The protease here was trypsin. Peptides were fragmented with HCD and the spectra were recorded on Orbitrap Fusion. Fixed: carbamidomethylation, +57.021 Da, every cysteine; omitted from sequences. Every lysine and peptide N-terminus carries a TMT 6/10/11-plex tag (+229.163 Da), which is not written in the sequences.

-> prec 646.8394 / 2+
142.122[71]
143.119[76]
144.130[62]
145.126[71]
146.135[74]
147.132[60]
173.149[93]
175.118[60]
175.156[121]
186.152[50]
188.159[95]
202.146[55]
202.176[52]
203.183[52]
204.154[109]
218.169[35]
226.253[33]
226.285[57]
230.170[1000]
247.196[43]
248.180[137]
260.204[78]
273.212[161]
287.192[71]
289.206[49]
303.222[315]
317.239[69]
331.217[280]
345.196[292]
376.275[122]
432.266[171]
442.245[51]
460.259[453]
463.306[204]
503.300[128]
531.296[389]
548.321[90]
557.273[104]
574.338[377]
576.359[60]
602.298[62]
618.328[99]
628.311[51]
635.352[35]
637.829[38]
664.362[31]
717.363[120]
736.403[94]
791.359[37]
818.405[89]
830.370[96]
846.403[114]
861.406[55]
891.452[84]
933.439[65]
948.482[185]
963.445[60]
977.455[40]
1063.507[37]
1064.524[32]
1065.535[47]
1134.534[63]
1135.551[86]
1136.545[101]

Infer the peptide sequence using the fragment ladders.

The 2+ precursor ion, m/z 646.8394, has neutral mass 1291.664 Da.

The y series is read from the C-terminus and starts from water plus a proton (19.018):
y1 376.275: +357.257 = K(+229.16)
y2 463.306: +87.031 = S
y4 635.352: +172.046 = a gap that could be D + G
y5 736.403: +101.051 = T
y7 948.482: +212.079 = a gap that could be D + P
Gap from the last y ion to MH+: 344.19 = D with the terminal +229.16

b ladder as read from the N-terminus, with a proton (1.007) as the base:
b1 345.196: +344.189 = D with the terminal +229.16
b2 442.245: +97.049 = P
b3 557.273: +115.028 = D
b(n) 830.370: +273.097 = a gap that could be C(+57.02) + L/I, or S + W
From the end of the b ladder to the whole peptide (MH+, less water): 444.29 = a gap that could be K(+229.16) + S

Partial sequence: DPDT{172.046}SK.

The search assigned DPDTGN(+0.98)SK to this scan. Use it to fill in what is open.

172.046: GN(+0.98), 172.048 by calculation
Whole peptide: calculated 1291.666 Da, measured 1291.664.

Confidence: 95%
Peak labels:
- y1, 376.275
- y2, 463.306
- y4, 635.352
- y5, 736.403
- y7, 948.482
- b1, 345.196
- b2, 442.245
- b3, 557.273
- b6, 830.370
- y4-NH3, 618.328
- p-H2O++, 637.829
- cleaved tag, 230.170